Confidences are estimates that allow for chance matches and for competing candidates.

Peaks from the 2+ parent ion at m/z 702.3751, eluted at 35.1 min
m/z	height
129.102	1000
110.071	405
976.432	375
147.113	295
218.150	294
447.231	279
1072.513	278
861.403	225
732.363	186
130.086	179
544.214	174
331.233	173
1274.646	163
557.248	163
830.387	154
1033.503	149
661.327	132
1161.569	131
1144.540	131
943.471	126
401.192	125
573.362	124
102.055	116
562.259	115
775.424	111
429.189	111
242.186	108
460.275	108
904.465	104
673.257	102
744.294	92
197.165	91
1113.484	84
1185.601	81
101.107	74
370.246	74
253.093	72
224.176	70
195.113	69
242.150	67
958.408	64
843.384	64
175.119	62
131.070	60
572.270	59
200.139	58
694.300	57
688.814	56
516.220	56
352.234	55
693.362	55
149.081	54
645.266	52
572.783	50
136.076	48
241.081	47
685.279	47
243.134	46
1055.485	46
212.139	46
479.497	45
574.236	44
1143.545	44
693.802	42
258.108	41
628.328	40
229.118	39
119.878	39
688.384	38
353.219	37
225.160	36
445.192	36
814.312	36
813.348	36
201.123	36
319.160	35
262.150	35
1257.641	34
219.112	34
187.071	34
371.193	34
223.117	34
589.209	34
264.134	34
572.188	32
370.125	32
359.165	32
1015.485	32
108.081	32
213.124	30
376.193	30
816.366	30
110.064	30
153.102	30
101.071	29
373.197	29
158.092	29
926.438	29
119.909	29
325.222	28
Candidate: KLQEESDLELAK with an M+1 precursor, 90%
Elemental formula: C60H103N15O23 | Calculated monoisotopic mass: 1401.7351 Da
Assignments: y1 147.11; y2 218.15; y3 331.23; y4 460.28; y5 573.36; y6 688.38; y7 775.42; y8 904.47; y9 1033.50; y10 1161.57; y11 1274.65; b2 242.19; b3 370.25; b5 628.33; b7 830.39; b8 943.47; b9 1072.51; b10 1185.60; y1-H2O 129.10; y1-NH3 130.09; y2-H2O 200.14; y2-NH3 201.12; y9-H2O 1015.49; y10-H2O 1143.55; y10-NH3 1144.54; b2-H2O 224.18; b2-NH3 225.16; b3-H2O 352.23; b3-NH3 353.22; b8-NH3 926.44; b9-NH3 1055.49; a1 101.11; precursor-NH3++ 693.36; internal LQE 371.19; internal ESDL 445.19; imm Q 101.07; imm E 102.06

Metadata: Material from Homo sapiens was analysed. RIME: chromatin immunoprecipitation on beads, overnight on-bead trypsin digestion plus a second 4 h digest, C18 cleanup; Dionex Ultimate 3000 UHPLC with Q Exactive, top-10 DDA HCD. Sample details: extract: RIME chromatin immunoprecipitation. Peptides were generated by digestion with trypsin. Instrument and fragmentation method: Q Exactive, HCD.